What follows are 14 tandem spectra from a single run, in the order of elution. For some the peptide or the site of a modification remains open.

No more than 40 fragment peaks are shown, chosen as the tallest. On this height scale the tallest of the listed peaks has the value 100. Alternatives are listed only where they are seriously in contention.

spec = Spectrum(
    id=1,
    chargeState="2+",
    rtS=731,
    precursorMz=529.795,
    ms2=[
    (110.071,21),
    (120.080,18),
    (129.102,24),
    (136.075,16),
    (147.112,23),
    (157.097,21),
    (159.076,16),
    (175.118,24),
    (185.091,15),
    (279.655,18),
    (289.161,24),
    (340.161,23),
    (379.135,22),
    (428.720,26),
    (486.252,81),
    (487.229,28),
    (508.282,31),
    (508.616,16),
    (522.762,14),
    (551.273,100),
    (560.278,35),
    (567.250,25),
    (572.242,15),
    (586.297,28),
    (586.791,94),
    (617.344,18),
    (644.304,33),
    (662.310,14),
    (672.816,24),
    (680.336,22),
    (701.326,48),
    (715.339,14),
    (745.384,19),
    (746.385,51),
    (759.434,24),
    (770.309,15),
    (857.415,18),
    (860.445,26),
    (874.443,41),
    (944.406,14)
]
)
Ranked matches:
1. GEINK[Carboxymethyl]VVNK (long shot)
2. EGRVSQRAR (long shot)
Fragment assignments (top candidate): 147.112 y(1)+, 759.434 y(6)+, 129.102 y(1)-H2O+, 159.076 a(2)+

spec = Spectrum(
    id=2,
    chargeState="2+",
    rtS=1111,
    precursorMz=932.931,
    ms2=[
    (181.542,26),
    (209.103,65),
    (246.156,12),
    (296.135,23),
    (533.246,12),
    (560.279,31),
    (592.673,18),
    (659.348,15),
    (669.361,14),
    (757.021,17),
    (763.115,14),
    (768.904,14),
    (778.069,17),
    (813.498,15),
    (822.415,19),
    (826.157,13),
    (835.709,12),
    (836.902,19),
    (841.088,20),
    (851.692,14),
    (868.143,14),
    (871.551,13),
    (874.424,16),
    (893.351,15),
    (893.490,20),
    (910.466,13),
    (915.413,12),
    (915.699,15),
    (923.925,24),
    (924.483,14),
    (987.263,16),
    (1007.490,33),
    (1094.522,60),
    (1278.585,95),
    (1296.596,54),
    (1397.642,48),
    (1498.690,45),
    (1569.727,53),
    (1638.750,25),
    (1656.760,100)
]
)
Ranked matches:
1. REEGDPSPHSGGVC[Carbamidomethyl]KPK[Formyl] (long shot)
Fragment assignments: 560.279 y(4)+, 659.348 y(5)+, 1094.522 y(10)+, 923.925 p-H2O++

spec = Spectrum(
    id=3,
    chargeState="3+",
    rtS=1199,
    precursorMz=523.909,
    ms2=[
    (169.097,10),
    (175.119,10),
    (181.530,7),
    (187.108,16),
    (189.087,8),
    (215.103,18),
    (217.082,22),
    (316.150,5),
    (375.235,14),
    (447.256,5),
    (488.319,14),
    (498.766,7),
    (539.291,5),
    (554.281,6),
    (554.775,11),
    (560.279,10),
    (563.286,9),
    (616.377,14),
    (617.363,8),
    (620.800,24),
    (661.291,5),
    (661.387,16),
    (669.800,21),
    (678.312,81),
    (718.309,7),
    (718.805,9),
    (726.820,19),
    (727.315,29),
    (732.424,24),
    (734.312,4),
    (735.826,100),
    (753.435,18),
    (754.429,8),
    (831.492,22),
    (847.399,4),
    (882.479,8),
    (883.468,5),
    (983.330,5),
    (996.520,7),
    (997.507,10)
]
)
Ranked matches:
1. VDN[Deamidated]DENEHQLSLR (very likely)
Fragment assignments: 175.119 y(1)+, 375.235 y(3)+, 488.319 y(4)+, 616.377 y(5)+, 753.435 y(6)+, 882.479 y(7)+, 996.520 y(8)+, 498.766 y(8)++, 563.286 y(9)++, 620.800 y(10)++, 678.312 y(11)++, 735.826 y(12)++, 215.103 b(2)+, 554.281 y(9)-H2O++, 554.775 y(9)-NH3++, 669.800 y(11)-NH3++, 726.820 y(12)-H2O++, 727.315 y(12)-NH3++, 187.108 a(2)+

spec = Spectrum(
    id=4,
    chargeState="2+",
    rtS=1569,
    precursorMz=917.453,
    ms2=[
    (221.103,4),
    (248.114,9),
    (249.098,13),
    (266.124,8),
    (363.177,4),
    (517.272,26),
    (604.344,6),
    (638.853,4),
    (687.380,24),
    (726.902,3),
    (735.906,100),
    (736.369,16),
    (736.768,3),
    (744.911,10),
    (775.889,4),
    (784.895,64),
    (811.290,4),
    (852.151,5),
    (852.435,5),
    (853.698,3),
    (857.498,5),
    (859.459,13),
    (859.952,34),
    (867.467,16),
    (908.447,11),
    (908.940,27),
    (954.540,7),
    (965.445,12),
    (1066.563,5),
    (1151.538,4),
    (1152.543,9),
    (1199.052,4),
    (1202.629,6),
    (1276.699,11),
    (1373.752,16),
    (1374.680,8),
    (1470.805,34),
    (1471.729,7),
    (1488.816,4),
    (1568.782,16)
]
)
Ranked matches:
1. QHPPPLAQPALS[Phospho]PASSR (very likely)
Fragment assignments: 517.272 y(5)+, 965.445 y(9)+, 1374.680 y(13)+, 1471.729 y(14)+, 736.369 y(14)++, 1568.782 y(15)+, 784.895 y(15)++, 266.124 b(2)+, 363.177 b(3)+, 867.467 y(9)-H3PO4+, 1066.563 y(11)-H3PO4+, 1276.699 y(13)-H3PO4+, 638.853 y(13)-H3PO4++, 1373.752 y(14)-H3PO4+, 687.380 y(14)-H3PO4++, 1470.805 y(15)-H3PO4+, 735.906 y(15)-H3PO4++, 775.889 y(15)-H2O++, 248.114 b(2)-H2O+, 249.098 b(2)-NH3+, 852.435 b(8)-NH3+, 908.447 p-H2O++, 908.940 p-NH3++, 604.344 PPPLAQ internal

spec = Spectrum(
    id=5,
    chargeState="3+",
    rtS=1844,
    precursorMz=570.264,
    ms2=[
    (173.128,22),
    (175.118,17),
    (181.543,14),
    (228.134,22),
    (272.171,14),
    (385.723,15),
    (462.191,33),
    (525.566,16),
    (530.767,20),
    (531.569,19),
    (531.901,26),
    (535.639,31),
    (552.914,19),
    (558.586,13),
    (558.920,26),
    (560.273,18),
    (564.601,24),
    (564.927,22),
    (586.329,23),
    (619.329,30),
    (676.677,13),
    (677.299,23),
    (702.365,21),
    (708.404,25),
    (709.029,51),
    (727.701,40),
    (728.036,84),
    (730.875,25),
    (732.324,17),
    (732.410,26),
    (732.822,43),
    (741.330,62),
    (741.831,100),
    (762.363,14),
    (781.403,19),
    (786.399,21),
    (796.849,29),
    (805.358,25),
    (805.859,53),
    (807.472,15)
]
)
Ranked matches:
1. VQQAESLEAESNLPR and a calcium ion in place of two protons (+37.947 Da), position not fixed by the fragments (very likely)
Fragment assignments: 175.118 y(1)+, 272.171 y(2)+, 586.329 y(5)+, 677.299 y(12)++, 741.330 y(13)++, 805.358 y(14)++, 228.134 b(2)+, 732.324 y(13)-H2O++, 732.822 y(13)-NH3++, 796.849 y(14)-NH3++, 741.831 y(13)++ isotope

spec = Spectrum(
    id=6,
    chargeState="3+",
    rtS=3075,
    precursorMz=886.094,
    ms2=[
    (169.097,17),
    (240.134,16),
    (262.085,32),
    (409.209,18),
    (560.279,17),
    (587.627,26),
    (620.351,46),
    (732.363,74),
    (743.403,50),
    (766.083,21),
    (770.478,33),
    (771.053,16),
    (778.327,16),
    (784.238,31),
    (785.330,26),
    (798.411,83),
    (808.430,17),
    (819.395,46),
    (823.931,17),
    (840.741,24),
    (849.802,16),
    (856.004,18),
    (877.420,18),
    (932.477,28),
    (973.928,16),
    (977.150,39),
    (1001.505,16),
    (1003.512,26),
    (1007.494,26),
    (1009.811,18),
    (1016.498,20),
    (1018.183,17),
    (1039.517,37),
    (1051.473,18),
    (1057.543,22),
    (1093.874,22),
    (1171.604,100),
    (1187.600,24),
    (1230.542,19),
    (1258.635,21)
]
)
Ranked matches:
1. KS[Phospho]SVDLNQVSM[Oxidation]LSPAALSPASSSQR (toss-up)
2. KSS[Phospho]VDLNQVSM[Oxidation]LSPAALSPASSSQR (long shot)
Fragment assignments (top candidate): 732.363 y(7)+, 819.395 y(8)+, 932.477 y(9)+, 1003.512 y(10)+, 1171.604 y(12)+, 1258.635 y(13)+, 1051.473 b(9)+, 240.134 PAA internal

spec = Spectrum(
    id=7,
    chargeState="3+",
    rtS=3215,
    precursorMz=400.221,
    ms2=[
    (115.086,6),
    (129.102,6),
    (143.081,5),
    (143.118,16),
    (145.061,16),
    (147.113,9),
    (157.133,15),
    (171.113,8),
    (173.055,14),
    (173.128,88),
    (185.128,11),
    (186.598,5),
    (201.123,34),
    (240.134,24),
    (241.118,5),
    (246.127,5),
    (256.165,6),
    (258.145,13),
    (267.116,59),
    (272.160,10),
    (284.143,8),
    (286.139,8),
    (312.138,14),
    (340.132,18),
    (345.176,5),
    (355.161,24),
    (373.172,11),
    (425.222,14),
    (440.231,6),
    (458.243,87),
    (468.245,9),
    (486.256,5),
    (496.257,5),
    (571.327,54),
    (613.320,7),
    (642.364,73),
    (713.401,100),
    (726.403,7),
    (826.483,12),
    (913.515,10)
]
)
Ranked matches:
1. KES[Formyl]LRSSVHK (likely)
2. K[Formyl]ESLRSSVHK (long shot)
Fragment assignments (top candidate): 147.113 y(1)+, 713.401 y(6)+, 826.483 y(7)+, 258.145 b(2)+, 373.172 b(3)+, 486.256 b(4)+, 642.364 b(5)+, 458.243 b(8)++, 129.102 y(1)-H2O+, 240.134 b(2)-H2O+, 241.118 b(2)-NH3+, 355.161 b(3)-H2O+, 468.245 b(4)-H2O+, 345.176 a(3)+

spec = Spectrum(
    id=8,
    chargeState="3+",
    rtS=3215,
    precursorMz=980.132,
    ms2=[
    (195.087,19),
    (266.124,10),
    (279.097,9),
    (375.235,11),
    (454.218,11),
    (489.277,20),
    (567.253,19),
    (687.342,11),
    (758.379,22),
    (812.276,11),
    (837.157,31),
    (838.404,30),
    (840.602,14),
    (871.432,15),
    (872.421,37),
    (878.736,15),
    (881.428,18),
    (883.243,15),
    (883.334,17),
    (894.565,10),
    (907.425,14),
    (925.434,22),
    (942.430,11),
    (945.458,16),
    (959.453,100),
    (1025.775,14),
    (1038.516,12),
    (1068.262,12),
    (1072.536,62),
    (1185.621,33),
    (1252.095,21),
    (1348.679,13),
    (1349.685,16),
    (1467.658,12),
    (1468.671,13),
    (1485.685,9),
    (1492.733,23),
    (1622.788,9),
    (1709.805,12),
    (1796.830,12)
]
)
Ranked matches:
1. GHADSVTGLSLSSEGSYLLSNAM[Carbamidomethyl]DNTVR (long shot)
Fragment assignments: 375.235 y(3)+, 489.277 y(4)+, 907.425 y(16)++, 195.087 b(2)+, 266.124 b(3)+, 567.253 b(6)+, 838.404 b(9)+, 925.434 b(10)+, 1038.516 b(11)+, 1485.685 b(16)+, 881.428 b(18)++, 1796.830 y(16)-NH3+, 942.430 y(17)-NH3++, 454.218 b(10)-H2O++, 1467.658 b(16)-H2O+, 872.421 b(18)-H2O++, 1468.671 b(16)-H2O+ isotope

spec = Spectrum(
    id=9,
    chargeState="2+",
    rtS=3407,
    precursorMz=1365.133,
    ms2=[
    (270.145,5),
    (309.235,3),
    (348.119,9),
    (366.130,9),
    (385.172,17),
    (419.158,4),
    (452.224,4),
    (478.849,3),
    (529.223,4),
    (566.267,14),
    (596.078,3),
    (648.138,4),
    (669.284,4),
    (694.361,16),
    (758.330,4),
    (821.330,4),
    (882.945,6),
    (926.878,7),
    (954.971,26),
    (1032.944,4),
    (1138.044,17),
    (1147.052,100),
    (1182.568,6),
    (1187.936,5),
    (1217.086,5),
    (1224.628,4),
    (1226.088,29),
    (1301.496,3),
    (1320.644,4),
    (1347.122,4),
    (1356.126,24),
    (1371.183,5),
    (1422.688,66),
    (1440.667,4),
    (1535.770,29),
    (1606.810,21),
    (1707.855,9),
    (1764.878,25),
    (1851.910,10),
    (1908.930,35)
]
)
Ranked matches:
1. YDSAPATDGSGTALGWT[Formyl]VAWKNNYR (likely)
Fragment assignments: 452.224 y(3)+, 566.267 y(4)+, 694.361 y(5)+, 1422.688 y(11)+, 1535.770 y(12)+, 1606.810 y(13)+, 1707.855 y(14)+, 1764.878 y(15)+, 882.945 y(15)++, 1851.910 y(16)+, 1908.930 y(17)+, 954.971 y(17)++, 1147.052 y(21)++, 1182.568 y(22)++, 1226.088 y(23)++, 366.130 b(3)+, 821.330 b(8)+, 1138.044 y(21)-H2O++, 1217.086 y(23)-H2O++, 348.119 b(3)-H2O+, 419.158 b(4)-H2O+, 1356.126 p-H2O++, 270.145 PAT internal, 385.172 PATD internal, 529.223 PATDGS internal

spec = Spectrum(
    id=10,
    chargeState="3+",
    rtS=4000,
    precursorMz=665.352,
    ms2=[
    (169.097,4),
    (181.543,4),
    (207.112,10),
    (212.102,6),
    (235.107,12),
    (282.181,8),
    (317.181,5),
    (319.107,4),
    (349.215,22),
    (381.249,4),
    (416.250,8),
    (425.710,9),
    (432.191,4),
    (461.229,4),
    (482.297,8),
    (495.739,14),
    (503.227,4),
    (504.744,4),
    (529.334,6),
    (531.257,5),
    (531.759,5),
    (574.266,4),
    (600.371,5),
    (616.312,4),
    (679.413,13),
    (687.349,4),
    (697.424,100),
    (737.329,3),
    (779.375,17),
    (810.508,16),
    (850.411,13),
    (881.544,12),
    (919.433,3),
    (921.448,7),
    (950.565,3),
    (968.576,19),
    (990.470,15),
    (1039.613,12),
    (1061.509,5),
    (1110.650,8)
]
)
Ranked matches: no confident match

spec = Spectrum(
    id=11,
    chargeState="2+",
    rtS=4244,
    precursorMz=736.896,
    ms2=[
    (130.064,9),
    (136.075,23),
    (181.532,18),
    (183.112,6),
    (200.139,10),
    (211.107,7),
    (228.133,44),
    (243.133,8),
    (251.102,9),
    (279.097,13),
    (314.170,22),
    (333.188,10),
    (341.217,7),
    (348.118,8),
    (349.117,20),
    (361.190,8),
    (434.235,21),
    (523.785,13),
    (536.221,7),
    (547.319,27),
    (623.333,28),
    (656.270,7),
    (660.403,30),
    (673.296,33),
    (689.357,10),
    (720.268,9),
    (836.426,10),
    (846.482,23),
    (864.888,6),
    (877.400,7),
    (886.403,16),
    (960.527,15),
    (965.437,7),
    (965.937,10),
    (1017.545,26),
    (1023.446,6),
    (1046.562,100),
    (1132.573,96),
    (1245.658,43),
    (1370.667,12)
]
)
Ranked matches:
1. LNLN[Deamidated]GNWLLTASR (near certain)
Fragment assignments: 333.188 y(3)+, 434.235 y(4)+, 547.319 y(5)+, 660.403 y(6)+, 846.482 y(7)+, 960.527 y(8)+, 1017.545 y(9)+, 1132.573 y(10)+, 1245.658 y(11)+, 623.333 y(11)++, 228.133 b(2)+, 341.217 b(3)+, 211.107 b(2)-NH3+, 200.139 a(2)+

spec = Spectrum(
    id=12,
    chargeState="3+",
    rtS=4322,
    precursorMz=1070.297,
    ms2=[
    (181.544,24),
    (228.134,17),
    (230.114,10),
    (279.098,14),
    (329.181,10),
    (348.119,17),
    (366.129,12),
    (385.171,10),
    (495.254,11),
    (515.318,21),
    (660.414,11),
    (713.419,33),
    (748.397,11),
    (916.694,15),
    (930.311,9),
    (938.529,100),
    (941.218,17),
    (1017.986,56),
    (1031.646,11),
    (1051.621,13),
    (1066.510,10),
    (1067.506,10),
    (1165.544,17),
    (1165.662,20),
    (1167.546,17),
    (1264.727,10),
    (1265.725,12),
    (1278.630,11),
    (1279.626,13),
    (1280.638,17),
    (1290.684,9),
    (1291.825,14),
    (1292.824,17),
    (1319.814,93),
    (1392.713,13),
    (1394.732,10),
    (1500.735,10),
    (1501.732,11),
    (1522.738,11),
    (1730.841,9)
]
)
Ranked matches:
1. IIQQGLIR[Methyl]VANVPNTSLLVNIPQPTPASLK (long shot)
Fragment assignments: 515.318 y(5)+, 713.419 y(7)+, 938.529 y(9)+, 1051.621 y(10)+, 1165.662 y(11)+, 1264.727 y(12)+, 1319.814 b(12)+, 660.414 b(12)++, 1291.825 a(12)+, 1265.725 y(12)+ isotope, 1292.824 a(12)+ isotope

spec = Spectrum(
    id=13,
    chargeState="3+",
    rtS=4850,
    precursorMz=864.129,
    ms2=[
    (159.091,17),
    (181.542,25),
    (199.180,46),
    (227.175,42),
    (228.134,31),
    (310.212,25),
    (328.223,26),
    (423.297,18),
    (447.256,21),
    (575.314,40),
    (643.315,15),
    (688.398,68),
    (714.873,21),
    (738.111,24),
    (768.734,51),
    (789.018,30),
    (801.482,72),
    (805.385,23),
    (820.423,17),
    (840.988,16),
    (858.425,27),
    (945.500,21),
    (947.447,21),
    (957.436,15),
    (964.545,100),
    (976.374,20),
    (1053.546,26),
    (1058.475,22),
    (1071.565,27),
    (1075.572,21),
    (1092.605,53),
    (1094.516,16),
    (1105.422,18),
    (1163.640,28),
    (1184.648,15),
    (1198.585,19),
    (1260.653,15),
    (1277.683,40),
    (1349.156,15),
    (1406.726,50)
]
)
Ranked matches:
1. IITITGTQDQIQ[Deamidated]NAQYLLQNSVK (near certain)
Fragment assignments: 447.256 y(4)+, 575.314 y(5)+, 688.398 y(6)+, 801.482 y(7)+, 964.545 y(8)+, 1092.605 y(9)+, 1163.640 y(10)+, 1277.683 y(11)+, 1406.726 y(12)+, 227.175 b(2)+, 328.223 b(3)+, 1071.565 b(10)+, 1184.648 b(11)+, 1075.572 y(9)-NH3+, 1260.653 y(11)-NH3+, 310.212 b(3)-H2O+, 423.297 b(4)-H2O+, 1053.546 b(10)-H2O+, 199.180 a(2)+

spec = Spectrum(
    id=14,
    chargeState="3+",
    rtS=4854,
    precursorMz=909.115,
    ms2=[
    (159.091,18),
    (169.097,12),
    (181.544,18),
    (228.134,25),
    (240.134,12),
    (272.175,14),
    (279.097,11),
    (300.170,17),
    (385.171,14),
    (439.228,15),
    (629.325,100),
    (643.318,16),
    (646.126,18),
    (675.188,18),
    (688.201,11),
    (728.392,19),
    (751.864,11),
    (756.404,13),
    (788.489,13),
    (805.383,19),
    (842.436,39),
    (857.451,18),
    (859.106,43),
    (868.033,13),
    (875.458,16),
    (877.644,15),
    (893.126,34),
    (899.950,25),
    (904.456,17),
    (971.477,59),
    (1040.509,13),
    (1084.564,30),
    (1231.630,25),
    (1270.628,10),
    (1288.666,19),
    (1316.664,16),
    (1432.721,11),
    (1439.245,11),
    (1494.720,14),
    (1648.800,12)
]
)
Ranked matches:
1. EKPYFPIPEEYTFIQ[Deamidated]NVPLEDR (very likely)
Fragment assignments: 629.325 y(5)+, 728.392 y(6)+, 842.436 y(7)+, 971.477 y(8)+, 1084.564 y(9)+, 1231.630 y(10)+, 875.458 b(7)+, 1494.720 b(12)+, 240.134 b(2)-H2O+, 169.097 b(3)-H2O++, 857.451 b(7)-H2O+, 1040.509 b(17)-NH3++

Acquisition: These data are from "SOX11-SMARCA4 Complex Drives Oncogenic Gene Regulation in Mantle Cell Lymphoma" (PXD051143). Origin (species): Homo sapiens. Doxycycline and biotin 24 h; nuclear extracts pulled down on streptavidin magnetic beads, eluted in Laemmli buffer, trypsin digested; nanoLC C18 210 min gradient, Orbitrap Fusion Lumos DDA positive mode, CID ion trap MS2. Recorded for this sample: strain: JVM2; material: nuclear protein extract; genotype: BioID2-SOX11 fusion; treatment: doxycycline 0.1 ug/mL and biotin 50 uM; time: 24 h; extract: streptavidin pull-down of biotinylated proteins. Digestion protease: trypsin. Instrument = Orbitrap Fusion Lumos; fragmentation = HCD.